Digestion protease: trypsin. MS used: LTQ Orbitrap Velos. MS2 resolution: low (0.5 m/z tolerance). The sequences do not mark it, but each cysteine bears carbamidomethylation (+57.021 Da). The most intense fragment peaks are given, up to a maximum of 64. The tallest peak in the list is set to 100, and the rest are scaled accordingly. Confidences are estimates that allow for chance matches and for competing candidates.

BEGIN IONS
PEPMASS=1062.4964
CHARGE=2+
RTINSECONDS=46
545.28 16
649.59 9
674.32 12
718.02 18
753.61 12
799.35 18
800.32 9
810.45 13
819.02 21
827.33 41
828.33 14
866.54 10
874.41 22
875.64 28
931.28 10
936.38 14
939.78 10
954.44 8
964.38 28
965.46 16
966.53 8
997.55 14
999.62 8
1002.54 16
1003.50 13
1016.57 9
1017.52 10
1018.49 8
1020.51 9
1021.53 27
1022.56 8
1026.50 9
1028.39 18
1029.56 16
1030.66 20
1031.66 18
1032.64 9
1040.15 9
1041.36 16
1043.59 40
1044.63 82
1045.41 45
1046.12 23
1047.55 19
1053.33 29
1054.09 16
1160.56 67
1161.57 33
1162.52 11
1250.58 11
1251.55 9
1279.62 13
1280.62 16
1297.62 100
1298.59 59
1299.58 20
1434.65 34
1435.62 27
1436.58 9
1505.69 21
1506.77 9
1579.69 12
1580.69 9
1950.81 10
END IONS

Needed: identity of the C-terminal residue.
Residue: arginine (R).

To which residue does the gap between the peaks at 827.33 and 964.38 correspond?
Here the gap is 137.05, a match for histidine (H) with its residue mass of 137.06.

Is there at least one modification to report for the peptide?
No, there is none to report.

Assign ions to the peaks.
545.28 = y4 | 674.32 = y5 | 874.41 = y7 | 1002.54 = y8 | 1160.56 = y10 | 1297.62 = y11 | 649.59 = y11^2 | 1434.65 = y12 | 718.02 = y12^2 | 1505.69 = y13 | 753.61 = y13^2 | 819.02 = y14^2 | 875.64 = y15^2 | 827.33 = b7 | 964.38 = b8 | 1250.58 = b11 | 1579.69 = b14 | 1279.62 = y11-H2O | 1280.62 = y11-NH3 | 799.35 = a7 | 936.38 = a8 | 1053.33 = precursor-H2O^2 | 828.33 = b7 isotope | 965.46 = b8 isotope | 1161.57 = y10 isotope | 1251.55 = b11 isotope | 1298.59 = y11 isotope | 1435.62 = y12 isotope | 1506.77 = y13 isotope | 1580.69 = b14 isotope

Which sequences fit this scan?
  MNELMAHHTGQSLEQIER, almost certain

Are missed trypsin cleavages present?
No missed sites.

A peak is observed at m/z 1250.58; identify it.
m/z 1250.58: b11, the first 11 residues (MNELMAHHTGQ), charge 1+.